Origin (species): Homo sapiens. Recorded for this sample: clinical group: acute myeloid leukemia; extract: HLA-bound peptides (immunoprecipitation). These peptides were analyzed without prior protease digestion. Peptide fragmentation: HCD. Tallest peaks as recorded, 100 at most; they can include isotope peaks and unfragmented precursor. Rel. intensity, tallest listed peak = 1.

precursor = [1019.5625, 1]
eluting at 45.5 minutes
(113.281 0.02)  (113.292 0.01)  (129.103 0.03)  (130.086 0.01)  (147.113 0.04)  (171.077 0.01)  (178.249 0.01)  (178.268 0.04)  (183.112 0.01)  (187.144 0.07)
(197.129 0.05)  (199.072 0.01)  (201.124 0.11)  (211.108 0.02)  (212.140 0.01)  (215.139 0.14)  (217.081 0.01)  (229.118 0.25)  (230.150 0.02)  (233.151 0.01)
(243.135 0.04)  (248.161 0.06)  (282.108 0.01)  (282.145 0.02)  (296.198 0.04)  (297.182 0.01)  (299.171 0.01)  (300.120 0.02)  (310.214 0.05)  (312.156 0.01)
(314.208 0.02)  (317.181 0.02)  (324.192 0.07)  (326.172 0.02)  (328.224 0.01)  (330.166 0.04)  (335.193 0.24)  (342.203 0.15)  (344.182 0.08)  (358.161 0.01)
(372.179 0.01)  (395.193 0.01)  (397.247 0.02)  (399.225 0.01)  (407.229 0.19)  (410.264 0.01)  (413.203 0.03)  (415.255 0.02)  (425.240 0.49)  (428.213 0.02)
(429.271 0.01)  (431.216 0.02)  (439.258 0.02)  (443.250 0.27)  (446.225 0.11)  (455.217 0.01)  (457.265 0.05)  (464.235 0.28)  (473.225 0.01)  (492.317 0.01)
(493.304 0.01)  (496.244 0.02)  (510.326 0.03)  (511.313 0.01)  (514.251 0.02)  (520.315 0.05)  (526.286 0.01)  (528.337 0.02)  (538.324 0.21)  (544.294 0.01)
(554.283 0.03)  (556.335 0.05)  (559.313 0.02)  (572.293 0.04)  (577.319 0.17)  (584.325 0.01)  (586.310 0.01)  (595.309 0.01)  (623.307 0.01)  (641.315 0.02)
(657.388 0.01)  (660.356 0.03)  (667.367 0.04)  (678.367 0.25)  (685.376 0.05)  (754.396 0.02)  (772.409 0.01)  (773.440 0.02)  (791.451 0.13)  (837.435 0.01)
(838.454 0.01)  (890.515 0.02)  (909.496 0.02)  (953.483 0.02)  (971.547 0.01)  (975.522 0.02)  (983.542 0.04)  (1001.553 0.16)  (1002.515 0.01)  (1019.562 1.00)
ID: EVITIESTK (firm)
Modifications: none; Chemical formula: C44H78N10O17; Calculated monoisotopic mass: 1018.5546 Da; Precursor error: +0.6 ppm; Bonds covered: 8 of 8; Protein match: Gamma-parvin (PARVG, Q9HBI0); Protein's organism: Homo sapiens; Precursor neutral mass: 1018.555 Da
Explained peaks:
129.103: y1-H2O
147.113: y1
187.144: internal IT-CO
197.129: internal IT-H2O
199.072: internal ES-H2O
201.124: a2
215.139: internal IT
217.081: internal ES
229.118: b2
230.150: y2-H2O
243.135: internal IE
248.161: y2
310.214: internal ITI-H2O
312.156: internal IES-H2O
314.208: a3
317.181: y3-H2O
326.172: internal TIE-H2O
328.224: internal ITI
330.166: internal IES
335.193: y3
342.203: b3
344.182: internal TIE
415.255: a4
425.240: b4-H2O
431.216: internal TIES
443.250: b4
446.225: y4-H2O
457.265: internal ITIE
464.235: y4
528.337: a5
538.324: b5-H2O
556.335: b5
559.313: y5-H2O
577.319: y5
660.356: y6-H2O
667.367: b6-H2O
678.367: y6
685.376: b6
754.396: b7-H2O
772.409: b7
773.440: y7-H2O
791.451: y7
890.515: y8
1001.553: parent-H2O
1019.562: parent